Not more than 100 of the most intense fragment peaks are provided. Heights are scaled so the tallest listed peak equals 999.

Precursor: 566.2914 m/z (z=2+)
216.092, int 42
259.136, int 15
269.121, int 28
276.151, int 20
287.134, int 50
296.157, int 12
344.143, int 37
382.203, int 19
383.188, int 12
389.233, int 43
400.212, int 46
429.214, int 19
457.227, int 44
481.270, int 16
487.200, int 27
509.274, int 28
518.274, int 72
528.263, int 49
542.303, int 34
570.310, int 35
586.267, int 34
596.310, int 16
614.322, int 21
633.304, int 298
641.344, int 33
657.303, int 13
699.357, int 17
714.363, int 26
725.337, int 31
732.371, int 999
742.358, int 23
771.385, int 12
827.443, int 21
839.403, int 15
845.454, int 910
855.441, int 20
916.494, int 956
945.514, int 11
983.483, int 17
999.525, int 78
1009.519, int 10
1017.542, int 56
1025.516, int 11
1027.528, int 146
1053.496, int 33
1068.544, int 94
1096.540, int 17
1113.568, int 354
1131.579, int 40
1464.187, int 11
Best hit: NTAIVDEIEK
Reliability: 0.99
Mods: none
Calculated mass: 1130.5819 Da
Share of listed intensity explained: 80%
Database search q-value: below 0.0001
Observed mass: 1130.568 Da
Assigned peaks: b2+ 216.092, a3+ 259.136, b3-H2O+ 269.121, y2+ 276.151, b3+ 287.134, internal VDE 344.143, b4-H2O+ 382.203, b4-NH3+ 383.188, y3+ 389.233, b4+ 400.212, internal IVDE 457.227, b5-H2O+ 481.270, internal DEIE 487.200, y9++ 509.274, y4+ 518.274, b6-H2O+ 596.310, b6+ 614.322, y5+ 633.304, y6-H2O+ 714.363, b7-H2O+ 725.337, y6+ 732.371, y7-H2O+ 827.443, b8-NH3+ 839.403, y7+ 845.454, y8+ 916.494, y9-H2O+ 999.525, y9+ 1017.542, prec+ 1131.579

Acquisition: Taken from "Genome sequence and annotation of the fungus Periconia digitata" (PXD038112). The origin of the sample is Periconia digitata. Conditions of this sample: strain: Y3 (CNCM I-4278); material: mycelium. The peptides come from proteins digested with trypsin. Instrument used: timsTOF Pro.